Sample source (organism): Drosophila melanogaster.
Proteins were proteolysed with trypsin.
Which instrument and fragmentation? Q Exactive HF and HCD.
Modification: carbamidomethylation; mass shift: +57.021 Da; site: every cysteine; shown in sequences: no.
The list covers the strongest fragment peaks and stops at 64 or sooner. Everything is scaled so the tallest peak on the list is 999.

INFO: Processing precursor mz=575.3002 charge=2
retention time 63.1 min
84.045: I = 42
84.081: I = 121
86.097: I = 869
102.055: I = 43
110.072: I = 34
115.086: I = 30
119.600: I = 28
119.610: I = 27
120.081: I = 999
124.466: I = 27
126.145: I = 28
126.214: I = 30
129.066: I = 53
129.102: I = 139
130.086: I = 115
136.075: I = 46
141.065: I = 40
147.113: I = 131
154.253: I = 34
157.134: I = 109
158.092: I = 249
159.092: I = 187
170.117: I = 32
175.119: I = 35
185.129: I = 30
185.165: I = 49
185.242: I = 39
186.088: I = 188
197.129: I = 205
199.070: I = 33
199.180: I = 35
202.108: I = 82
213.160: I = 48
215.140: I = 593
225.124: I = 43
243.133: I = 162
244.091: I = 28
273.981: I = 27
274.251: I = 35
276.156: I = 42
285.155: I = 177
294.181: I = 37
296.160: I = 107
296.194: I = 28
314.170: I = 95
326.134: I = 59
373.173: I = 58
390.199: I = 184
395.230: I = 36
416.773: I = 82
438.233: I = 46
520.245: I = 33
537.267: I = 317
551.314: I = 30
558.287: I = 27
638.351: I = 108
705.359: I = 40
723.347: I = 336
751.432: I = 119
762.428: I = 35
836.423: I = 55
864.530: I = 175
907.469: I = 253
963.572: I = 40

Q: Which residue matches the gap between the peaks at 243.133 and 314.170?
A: A residue mass of 71.037, that of alanine (A), matches the observed gap of 71.037.

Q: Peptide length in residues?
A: 9 residues long.

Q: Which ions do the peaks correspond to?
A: 84.045 [Imm-E-H2O] | 84.081 [Imm-K-NH3] | 86.097 [Imm-L/I] | 102.055 [a1] | 120.081 [Imm-F] | 129.102 [y1-H2O] | 130.086 [y1-NH3] | 147.113 [y1] | 157.134 [internal-IA-CO] | 159.092 [Imm-W] | 185.129 [internal-IA] | 215.140 [a2] | 225.124 [b2-H2O] | 243.133 [b2] | 244.091 [internal-NE] | 276.156 [y2] | 296.160 [b3-H2O] | 314.170 [b3] | 373.173 [y3-NH3] | 390.199 [y3] | 520.245 [y4-NH3] | 537.267 [y4] | 723.347 [y5] | 836.423 [y6] | 907.469 [y7]

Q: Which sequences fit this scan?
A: EIALWFNEK - 99%
Likely also present: NAVLLSIGSFK (2+, m/z 574.84): 186.088 [b2] | 285.155 [b3] | 294.181 [y2] | 438.233 [y4] | 638.351 [y6] | 751.432 [y7]